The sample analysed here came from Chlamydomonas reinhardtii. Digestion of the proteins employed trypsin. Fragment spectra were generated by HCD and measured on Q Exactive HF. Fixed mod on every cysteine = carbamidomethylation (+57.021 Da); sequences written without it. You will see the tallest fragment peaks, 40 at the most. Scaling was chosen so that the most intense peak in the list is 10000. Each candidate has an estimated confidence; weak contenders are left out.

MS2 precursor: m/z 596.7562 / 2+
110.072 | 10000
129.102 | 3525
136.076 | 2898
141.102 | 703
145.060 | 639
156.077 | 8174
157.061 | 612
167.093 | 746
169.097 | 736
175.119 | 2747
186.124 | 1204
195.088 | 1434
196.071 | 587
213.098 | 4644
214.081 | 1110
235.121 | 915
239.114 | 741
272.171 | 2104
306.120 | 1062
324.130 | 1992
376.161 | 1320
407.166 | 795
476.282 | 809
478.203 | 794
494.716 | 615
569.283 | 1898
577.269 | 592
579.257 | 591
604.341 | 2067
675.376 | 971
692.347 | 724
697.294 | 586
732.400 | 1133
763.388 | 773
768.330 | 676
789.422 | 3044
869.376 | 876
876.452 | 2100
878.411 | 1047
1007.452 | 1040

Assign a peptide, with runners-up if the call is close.
EGHTAASYYGH 99%

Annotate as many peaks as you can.
110.072 is immonium H, 136.076 is immonium Y, 156.077 is y1, 195.088 is y2-H2O, 213.098 is y2, 239.114 is internal-HT, 306.120 is b3-H2O, 324.130 is b3, 376.161 is y3, 407.166 is b4-H2O, 478.203 is b5-H2O, 494.716 is y9-H2O++, 697.294 is y6, 768.330 is y7, 869.376 is y8

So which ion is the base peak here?
The ion observed at m/z 110.072 is immonium H. It represents the immonium ion of histidine.

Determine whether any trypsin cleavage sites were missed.
None.

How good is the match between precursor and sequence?
Expected m/z 596.7545; deviation +2.8 ppm.